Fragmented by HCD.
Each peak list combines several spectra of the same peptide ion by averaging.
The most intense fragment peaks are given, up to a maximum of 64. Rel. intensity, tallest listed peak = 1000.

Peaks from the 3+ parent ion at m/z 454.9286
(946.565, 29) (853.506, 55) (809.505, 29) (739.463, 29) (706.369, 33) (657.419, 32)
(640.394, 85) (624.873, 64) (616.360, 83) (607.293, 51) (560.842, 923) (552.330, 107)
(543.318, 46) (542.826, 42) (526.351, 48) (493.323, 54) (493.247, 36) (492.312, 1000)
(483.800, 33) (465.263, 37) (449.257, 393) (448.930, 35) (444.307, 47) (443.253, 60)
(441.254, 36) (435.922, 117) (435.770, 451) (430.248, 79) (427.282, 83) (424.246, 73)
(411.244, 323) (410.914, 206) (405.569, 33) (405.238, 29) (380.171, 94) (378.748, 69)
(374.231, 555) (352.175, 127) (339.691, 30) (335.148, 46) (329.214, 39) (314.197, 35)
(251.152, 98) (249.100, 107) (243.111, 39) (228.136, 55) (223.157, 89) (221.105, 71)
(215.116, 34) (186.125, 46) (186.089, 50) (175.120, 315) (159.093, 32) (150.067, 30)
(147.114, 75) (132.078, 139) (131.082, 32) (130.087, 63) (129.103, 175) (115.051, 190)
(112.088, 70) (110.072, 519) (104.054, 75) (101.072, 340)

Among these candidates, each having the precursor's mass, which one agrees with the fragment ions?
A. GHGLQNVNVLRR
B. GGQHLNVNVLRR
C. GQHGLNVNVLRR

B; GGQHLNVNVLRR. b and y ions matched: 9 for A, 14 for B and 12 for C.

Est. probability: 0.99
Assigned peaks: y1 (175.120), y3 (444.307), y5 (657.419), y5++ (329.214), y6++ (378.748), y7++ (435.770), y8++ (492.312), y9++ (560.842), y9+++ (374.231), y10++ (624.873), y11+++ (435.922), b2 (115.051), b3 (243.111), b4 (380.171), b6 (607.293), b7 (706.369), y2-NH3 (314.197), y3-NH3 (427.282), y4-NH3 (526.351), y5-NH3 (640.394), y6-NH3 (739.463), y7-NH3 (853.506), y8-NH3++ (483.800), y9-NH3++ (552.330), y10-NH3++ (616.360), a3 (215.116), a4 (352.175), prec-H2O+++ (448.930), prec-NH3+++ (449.257), int(GQ) (186.089), int(HL-CO) (223.157), int(LN) (228.136), int(HL) (251.152), int(LNVN) (441.254), Q immonium (101.072), H immonium (110.072), R-NH3 immonium (112.088)